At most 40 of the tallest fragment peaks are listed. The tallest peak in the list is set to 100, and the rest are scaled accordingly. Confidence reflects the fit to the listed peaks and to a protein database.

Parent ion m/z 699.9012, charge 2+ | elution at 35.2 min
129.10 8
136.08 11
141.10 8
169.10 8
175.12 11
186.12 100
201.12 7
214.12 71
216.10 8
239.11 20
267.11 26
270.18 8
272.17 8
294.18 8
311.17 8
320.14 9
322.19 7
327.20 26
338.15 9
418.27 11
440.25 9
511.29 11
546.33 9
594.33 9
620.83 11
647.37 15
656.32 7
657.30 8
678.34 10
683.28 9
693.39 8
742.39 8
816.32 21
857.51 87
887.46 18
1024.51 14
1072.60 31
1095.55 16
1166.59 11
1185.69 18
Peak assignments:
418.27  y_4
546.33  y_5
647.37  y_6
857.51  y_8
1072.60  y_10
1185.69  y_11
214.12  b_2
327.20  b_3
129.10  y_1-H2O
186.12  a_2
201.12  internal LS
216.10  internal SQ
440.25  internal QPLT
511.29  internal PLTQA
Potential peptides:
1. NVLSQPLTQATVK (firm, 99%)
Elemental formula: C61H107N17O20
Monoisotopic mass: 1397.7878 Da
Matched intensity: 59%
Measured neutral mass: 1397.788 Da

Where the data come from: In terms of species, the sample is from Homo sapiens. Conditions of this sample: clinical group: histologically normal; time: adult; material: monocytes; extract: basic reversed-phase peptide fractionation; method: basic reversed-phase fractionation, LTQ Orbitrap Elite; fraction: 15. Fragmentation by HCD.